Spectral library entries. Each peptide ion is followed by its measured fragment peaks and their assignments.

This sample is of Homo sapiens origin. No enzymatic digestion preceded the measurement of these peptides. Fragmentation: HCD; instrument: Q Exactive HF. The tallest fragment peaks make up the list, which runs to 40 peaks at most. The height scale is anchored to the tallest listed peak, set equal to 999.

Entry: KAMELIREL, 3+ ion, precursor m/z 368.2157
84.045	93	imm. E-H2O
84.081	312	imm. K-NH3
86.097	999	imm. L/I
102.056	143	imm. E
104.053	33	imm. M
129.103	148	?
130.050	48	?
132.102	55	y1
175.090	30	int(AM-CO)
182.129	43	b2-H2O
197.129	61	?
197.165	36	?
200.140	45	b2
203.085	37	int(AM)
213.124	42	?
215.121	44	?
243.134	56	y2-H2O
243.182	74	?
253.166	94	?
261.091	38	int(ME)
270.193	35	int(IR)
304.162	58	?
311.172	52	?
313.170	66	b3-H2O
314.153	33	b3-NH3
331.180	142	b3
332.128	35	int(AME)
397.191	31	?
399.235	57	y3-H2O
400.219	75	y3-NH3
417.246	646	y3
432.228	33	a4
442.212	131	b4-H2O
460.223	194	b4
512.320	39	y4-H2O
530.331	719	y4
555.297	53	b5-H2O
573.307	92	b5
643.414	125	y5
754.446	34	y6-H2O
Confidence in the match: 0.99